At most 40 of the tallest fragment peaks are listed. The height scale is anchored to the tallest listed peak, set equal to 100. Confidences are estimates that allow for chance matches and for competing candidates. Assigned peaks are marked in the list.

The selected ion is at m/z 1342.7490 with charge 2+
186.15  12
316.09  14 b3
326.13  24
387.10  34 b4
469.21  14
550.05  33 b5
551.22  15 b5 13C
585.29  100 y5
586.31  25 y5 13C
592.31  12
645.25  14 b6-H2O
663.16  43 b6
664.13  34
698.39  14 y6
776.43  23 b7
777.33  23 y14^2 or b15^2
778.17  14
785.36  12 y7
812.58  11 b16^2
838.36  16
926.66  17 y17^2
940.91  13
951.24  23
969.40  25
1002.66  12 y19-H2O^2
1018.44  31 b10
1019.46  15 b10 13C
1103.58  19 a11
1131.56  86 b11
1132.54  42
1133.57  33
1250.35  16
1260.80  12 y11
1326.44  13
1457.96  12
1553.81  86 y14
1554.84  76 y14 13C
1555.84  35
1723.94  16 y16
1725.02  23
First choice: ADEAYLIGKGLPPVQAYLSIPDIIK
Conf.: 0.99
Modified residues: none; Calculated monoisotopic mass: 2683.4837 Da; Matched intensity: 67%; Cleavages seen: 14 of 24; Protein: Pyruvate carboxylase (pc.L, A0A974D4L2); Protein positions: 80-104; Protein's organism: Xenopus laevis; Precursor neutral mass: 2683.483 Da

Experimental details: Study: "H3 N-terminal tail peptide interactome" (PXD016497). Sample organism: Xenopus laevis. Experimental condition: material: egg extract; extract: biotinylated H3.3 N-terminal tail peptide pull-down, streptavidin beads. The proteins were cleaved with trypsin. Which instrument and fragmentation? Orbitrap Fusion and HCD. Fragment masses are of low resolution, good to about 0.5 m/z.